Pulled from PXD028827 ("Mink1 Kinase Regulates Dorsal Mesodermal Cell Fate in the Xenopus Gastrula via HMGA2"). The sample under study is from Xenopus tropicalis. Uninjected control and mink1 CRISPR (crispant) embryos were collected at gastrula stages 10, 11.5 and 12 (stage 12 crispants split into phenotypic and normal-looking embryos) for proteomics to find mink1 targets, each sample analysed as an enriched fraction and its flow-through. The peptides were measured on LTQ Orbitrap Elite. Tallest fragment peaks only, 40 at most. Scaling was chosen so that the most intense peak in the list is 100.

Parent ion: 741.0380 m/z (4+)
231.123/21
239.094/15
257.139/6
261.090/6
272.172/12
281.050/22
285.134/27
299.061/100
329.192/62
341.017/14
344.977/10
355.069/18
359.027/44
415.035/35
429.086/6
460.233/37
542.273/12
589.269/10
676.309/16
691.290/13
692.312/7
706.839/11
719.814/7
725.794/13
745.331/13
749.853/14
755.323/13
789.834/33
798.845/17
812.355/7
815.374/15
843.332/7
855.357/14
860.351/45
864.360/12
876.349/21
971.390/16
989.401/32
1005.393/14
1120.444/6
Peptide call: KHFEST(+79.97)GRASAEGASMM(+15.99)EDS(+79.97)SEMGPR [likely, 75%]; or KHFESTGRAS(+79.97)AEGASM(+15.99)MEDS(+79.97)SEMGPR [long shot, 10%]; or KHFES(+79.97)TGRASAEGASM(+15.99)MEDS(+79.97)SEMGPR [long shot, 10%]
Positional isomers that this scan does not fully resolve.
Measured neutral mass: 2960.123 Da
Ions assigned under the best match:
- 257.139: internal HF-28
- 261.090: internal EM
- 272.172: y2
- 285.134: internal HF
- 329.192: y3
- 460.233: y4
- 542.273: b4
- 589.269: y5
- 676.309: y6
- 691.290: b12^2+
- 719.814: b13^2+
- 745.331: y7-98
- 749.853: b15-98^2+
- 755.323: b14^2+
- 789.834: b15-18^2+
- 798.845: b15^2+
- 815.374: b16-98^2+
- 855.357: b16-18^2+
- 860.351: y8-98
- 864.360: b16^2+
- 989.401: y9-98